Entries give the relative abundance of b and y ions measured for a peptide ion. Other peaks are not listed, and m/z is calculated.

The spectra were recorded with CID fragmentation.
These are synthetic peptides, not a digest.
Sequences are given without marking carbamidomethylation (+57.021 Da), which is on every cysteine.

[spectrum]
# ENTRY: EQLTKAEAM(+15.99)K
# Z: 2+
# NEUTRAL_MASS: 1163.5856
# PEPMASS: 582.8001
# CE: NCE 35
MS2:
258.108|12.71 (b2)
283.136|0.68 (y5^2+)
294.148|6.95 (y2)
336.190|0.60 (b6^2+)
347.184|2.23 (y6^2+)
365.185|32.01 (y3)
371.193|10.28 (b3)
397.707|7.51 (y7^2+)
436.230|9.77 (b8^2+)
454.250|40.55 (y8^2+)
472.240|5.11 (b4)
494.228|16.75 (y4)
509.747|15.49 (b9^2+)
518.279|41.75 (y9^2+)
565.265|100.00 (y5)
600.335|2.06 (b5)
671.372|7.12 (b6)
693.360|32.89 (y6)
794.408|57.13 (y7)
800.415|21.26 (b7)
871.452|5.29 (b8)
907.492|56.79 (y8)
1018.487|15.16 (b9)
1035.550|1.06 (y9)

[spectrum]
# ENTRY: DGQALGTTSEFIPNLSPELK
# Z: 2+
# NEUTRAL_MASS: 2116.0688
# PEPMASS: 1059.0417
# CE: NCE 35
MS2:
301.114|0.03 (b3)
372.151|0.64 (b4)
389.239|0.41 (y3)
485.235|2.11 (b5)
486.292|10.03 (y4)
542.257|0.91 (b6)
573.324|11.88 (y5)
643.305|0.96 (b7)
686.408|1.50 (y6)
687.369|0.33 (y12^2+)
744.352|1.26 (b8)
788.417|0.08 (y14^2+)
800.451|1.08 (y7)
816.928|0.08 (y15^2+)
831.384|1.38 (b9)
873.470|1.97 (y16^2+)
897.504|100.00 (y8)
908.988|1.91 (y17^2+)
960.427|2.89 (b10)
973.017|0.54 (y18^2+)
1010.588|11.99 (y9)
1107.495|6.82 (b11)
1157.656|8.01 (y10)
1220.579|44.60 (b12)
1286.699|3.88 (y11)
1317.632|0.69 (b13)
1373.731|5.18 (y12)
1431.675|0.61 (b14)
1474.779|3.96 (y13)
1544.759|9.88 (b15)
1575.826|2.23 (y14)
1631.791|7.39 (b16)
1632.848|14.81 (y15)
1728.844|0.62 (b17)
1745.932|0.94 (y16)
1816.969|0.19 (y17)
1857.886|0.43 (b18)
1970.971|0.79 (b19)

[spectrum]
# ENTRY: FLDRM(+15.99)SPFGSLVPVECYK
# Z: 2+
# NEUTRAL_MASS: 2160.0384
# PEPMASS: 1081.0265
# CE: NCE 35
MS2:
310.176|0.59 (y2)
376.187|0.14 (b3)
470.207|9.03 (y3)
532.288|1.72 (b4)
534.253|0.13 (b9^2+)
576.292|0.04 (y10^2+)
599.249|6.57 (y4)
634.311|0.37 (b11^2+)
679.323|1.40 (b5)
698.318|1.41 (y5)
698.352|1.41 (y12^2+)
732.371|0.34 (b13^2+)
766.355|3.15 (b6)
781.905|0.25 (b14^2+)
795.371|100.00 (y6)
815.386|0.22 (y14^2+)
846.427|0.60 (b15^2+)
863.408|0.74 (b7)
893.437|23.41 (y15^2+)
894.439|11.85 (y7)
926.442|2.64 (b16^2+)
950.950|4.56 (y16^2+)
1007.492|4.29 (y17^2+)
1007.523|4.29 (y8)
1007.974|4.29 (b17^2+)
1010.476|3.23 (b8)
1067.498|1.91 (b9)
1094.555|1.46 (y9)
1151.577|3.82 (y10)
1154.530|2.01 (b10)
1267.614|8.90 (b11)
1298.645|1.06 (y11)
1366.682|79.98 (b12)
1395.698|6.68 (y12)
1463.735|0.56 (b13)
1482.730|1.78 (y13)
1562.804|5.55 (b14)
1629.765|0.81 (y14)
1691.846|6.05 (b15)
1785.866|0.21 (y15)
1851.877|1.37 (b16)

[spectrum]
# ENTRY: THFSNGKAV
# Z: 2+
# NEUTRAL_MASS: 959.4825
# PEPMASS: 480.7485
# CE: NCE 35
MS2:
189.123|8.45 (y2)
237.111|3.45 (b4^2+)
239.114|64.70 (b2)
244.645|0.48 (y5^2+)
288.161|0.36 (y6^2+)
317.218|3.44 (y3)
374.240|11.55 (y4)
386.182|32.84 (b3)
386.690|6.71 (b7^2+)
422.209|82.23 (b8^2+)
430.225|82.42 (y8^2+)
473.214|8.88 (b4)
488.283|3.05 (y5)
575.315|27.05 (y6)
587.257|5.47 (b5)
644.279|8.29 (b6)
722.383|100.00 (y7)
772.374|24.07 (b7)
843.411|1.73 (b8)
859.442|1.37 (y8)

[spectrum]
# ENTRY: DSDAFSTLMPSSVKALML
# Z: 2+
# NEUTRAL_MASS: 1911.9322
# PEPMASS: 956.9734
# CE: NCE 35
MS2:
318.093|0.65 (b3)
376.226|1.95 (y3)
389.130|2.71 (b4)
447.264|1.59 (y4)
473.276|1.37 (y9^2+)
536.199|6.92 (b5)
575.359|15.20 (y5)
595.338|0.99 (y11^2+)
623.231|3.10 (b6)
674.427|3.48 (y6)
689.378|3.15 (y13^2+)
724.278|4.96 (b7)
761.459|8.67 (y7)
762.912|4.29 (y14^2+)
769.364|16.15 (b15^2+)
798.430|5.70 (y15^2+)
825.906|38.43 (b16^2+)
837.362|21.25 (b8)
848.491|4.83 (y8)
855.944|3.62 (y16^2+)
899.460|4.14 (y17^2+)
945.544|100.00 (y9)
968.403|14.47 (b9)
1065.456|1.87 (b10)
1076.584|42.11 (y10)
1152.488|4.45 (b11)
1189.668|7.53 (y11)
1239.520|1.94 (b12)
1290.716|6.47 (y12)
1338.588|7.41 (b13)
1377.748|12.19 (y13)
1466.683|2.77 (b14)
1524.816|3.00 (y14)
1537.720|7.45 (b15)
1595.854|1.35 (y15)
1650.804|30.52 (b16)
1781.845|0.09 (b17)

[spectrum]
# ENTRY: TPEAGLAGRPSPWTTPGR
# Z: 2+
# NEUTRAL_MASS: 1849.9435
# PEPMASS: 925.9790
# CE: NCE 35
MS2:
328.150|1.23 (b3)
329.193|7.83 (y3)
399.187|0.48 (b4)
427.230|1.97 (b9^2+)
430.241|5.15 (y4)
456.209|3.27 (b5)
519.272|2.35 (b11^2+)
531.289|2.89 (y5)
569.293|4.49 (b6)
606.318|4.06 (y11^2+)
640.330|2.90 (b7)
641.836|4.50 (y12^2+)
660.838|3.10 (b13^2+)
697.352|4.00 (b8)
698.378|5.20 (y13^2+)
711.362|3.50 (b14^2+)
717.368|3.64 (y6)
726.889|4.86 (y14^2+)
762.408|100.00 (y15^2+)
810.412|5.84 (b16^2+)
814.421|13.68 (y7)
826.929|32.86 (y16^2+)
853.453|25.22 (b9)
875.455|19.76 (y17^2+)
901.453|10.08 (y8)
950.505|3.17 (b10)
998.505|54.88 (y9)
1037.537|6.13 (b11)
1134.590|2.07 (b12)
1154.607|1.67 (y10)
1211.628|2.85 (y11)
1282.665|1.69 (y12)
1320.670|5.00 (b13)
1395.749|1.21 (y13)
1421.717|5.76 (b14)
1452.771|0.59 (y14)
1522.765|10.95 (b15)
1523.808|5.04 (y15)
1676.839|4.80 (b17)

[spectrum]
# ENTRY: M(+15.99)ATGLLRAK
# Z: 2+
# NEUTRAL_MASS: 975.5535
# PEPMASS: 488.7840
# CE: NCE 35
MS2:
147.113|2.28 (y1)
218.150|7.59 (y2)
219.080|62.89 (b2)
244.171|0.13 (y4^2+)
300.713|1.14 (y5^2+)
320.127|13.50 (b3)
329.224|2.70 (y6^2+)
374.251|27.56 (y3)
377.149|2.86 (b4)
379.748|30.86 (y7^2+)
380.213|30.86 (b7^2+)
415.731|14.04 (b8^2+)
600.419|18.46 (y5)
603.317|5.04 (b6)
657.441|100.00 (y6)
758.488|97.75 (y7)
759.418|34.81 (b7)
829.525|9.83 (y8)
830.455|21.31 (b8)

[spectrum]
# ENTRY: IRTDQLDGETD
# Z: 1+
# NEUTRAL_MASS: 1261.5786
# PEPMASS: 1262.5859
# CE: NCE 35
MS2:
371.240|0.19 (b3)
486.267|22.09 (b4)
614.326|1.91 (b5)
727.410|3.05 (b6)
842.437|100.00 (b7)
892.353|0.29 (y8)
899.458|2.20 (b8)
993.401|0.92 (y9)
1028.501|11.76 (b9)
1129.548|5.23 (b10)
1149.502|0.18 (y10)

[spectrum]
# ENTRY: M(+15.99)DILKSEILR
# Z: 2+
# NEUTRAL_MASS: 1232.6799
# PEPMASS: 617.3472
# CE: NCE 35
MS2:
175.119|2.83 (y1)
263.070|28.15 (b2)
288.203|6.08 (y2)
373.232|8.15 (y6^2+)
376.154|92.87 (b3)
401.287|39.33 (y3)
417.207|0.35 (b7^2+)
429.774|8.13 (y7^2+)
486.316|55.76 (y8^2+)
489.238|17.46 (b4)
530.291|19.53 (b9^2+)
530.330|19.53 (y4)
543.830|7.56 (y9^2+)
704.365|4.84 (b6)
745.457|100.00 (y6)
833.407|11.02 (b7)
858.541|96.92 (y7)
946.491|5.68 (b8)
971.625|16.66 (y8)
1059.575|10.48 (b9)
1086.652|4.38 (y9)

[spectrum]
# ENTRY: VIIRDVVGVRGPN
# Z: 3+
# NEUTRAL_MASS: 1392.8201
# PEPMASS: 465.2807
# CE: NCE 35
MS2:
133.061|0.18 (y1)
213.160|15.28 (b2)
241.676|0.22 (b4^2+)
271.656|1.32 (y5^2+)
287.135|8.75 (y3)
299.190|1.46 (b5^2+)
300.167|28.83 (y6^2+)
326.244|0.17 (b3)
348.724|30.13 (b6^2+)
349.701|30.47 (y7^2+)
398.258|76.07 (b7^2+)
399.235|5.31 (y8^2+)
426.769|13.44 (b8^2+)
443.236|15.64 (y4)
456.749|14.65 (y9^2+)
476.303|2.19 (b9^2+)
534.799|3.52 (y10^2+)
542.305|12.79 (y5)
554.353|40.41 (b10^2+)
582.864|26.73 (b11^2+)
591.341|98.19 (y11^2+)
597.372|2.94 (b5)
599.326|100.00 (y6)
631.391|3.90 (b12^2+)
647.883|5.90 (y12^2+)
696.440|45.63 (b6)
698.394|19.59 (y7)
795.509|13.00 (b7)
797.463|1.51 (y8)
852.530|2.65 (b8)

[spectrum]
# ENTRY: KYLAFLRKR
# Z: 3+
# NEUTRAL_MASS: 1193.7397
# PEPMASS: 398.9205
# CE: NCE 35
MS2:
175.119|8.52 (y1)
230.161|0.10 (y3^2+)
286.703|0.53 (y4^2+)
292.166|1.78 (b2)
303.214|0.57 (y2)
312.181|0.07 (b5^2+)
360.237|1.59 (y5^2+)
368.723|0.25 (b6^2+)
395.756|0.64 (y6^2+)
405.250|0.22 (b3)
446.774|0.33 (b7^2+)
452.298|53.52 (y7^2+)
459.315|0.53 (y3)
476.287|0.13 (b4)
510.821|9.88 (b8^2+)
533.830|100.00 (y8^2+)
572.399|0.12 (y4)
623.355|0.30 (b5)
719.468|0.11 (y5)
736.439|0.03 (b6)
790.505|0.08 (y6)
892.540|2.63 (b7)
903.589|0.04 (y7)